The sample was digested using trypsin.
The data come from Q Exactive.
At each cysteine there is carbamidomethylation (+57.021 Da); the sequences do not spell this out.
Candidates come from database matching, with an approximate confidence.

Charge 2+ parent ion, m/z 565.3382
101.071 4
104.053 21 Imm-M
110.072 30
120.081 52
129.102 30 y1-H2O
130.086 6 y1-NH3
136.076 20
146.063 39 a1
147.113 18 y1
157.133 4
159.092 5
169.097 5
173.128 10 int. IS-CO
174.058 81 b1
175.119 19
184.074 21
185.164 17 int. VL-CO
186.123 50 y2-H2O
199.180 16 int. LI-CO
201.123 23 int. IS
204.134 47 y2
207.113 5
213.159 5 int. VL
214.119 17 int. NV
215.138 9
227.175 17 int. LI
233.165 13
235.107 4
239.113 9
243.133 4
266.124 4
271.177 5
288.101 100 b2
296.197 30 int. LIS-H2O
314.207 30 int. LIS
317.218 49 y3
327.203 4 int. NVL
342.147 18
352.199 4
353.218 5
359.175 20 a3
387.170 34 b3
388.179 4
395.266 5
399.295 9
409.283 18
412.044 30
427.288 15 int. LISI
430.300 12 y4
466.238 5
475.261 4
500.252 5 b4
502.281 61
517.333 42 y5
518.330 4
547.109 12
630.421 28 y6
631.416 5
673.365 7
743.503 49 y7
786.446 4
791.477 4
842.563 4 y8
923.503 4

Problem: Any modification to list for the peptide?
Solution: Modified: yes (acetylation on the N-terminus).

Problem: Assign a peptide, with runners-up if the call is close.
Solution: [+42.0106]-MNVLISILGK
Assignment confidence: 0.99

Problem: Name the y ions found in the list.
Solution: y1, y2, y3, y4, y5, y6, y7 and y8.

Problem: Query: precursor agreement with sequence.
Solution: Taking 565.3361 as the calculated m/z, the error equals +3.7 ppm.

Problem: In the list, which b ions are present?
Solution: b1, b2, b3 and b4.

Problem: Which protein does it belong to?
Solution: DUF4112 domain-containing protein (NCU07888, Q7SB06), residues 1 to 10.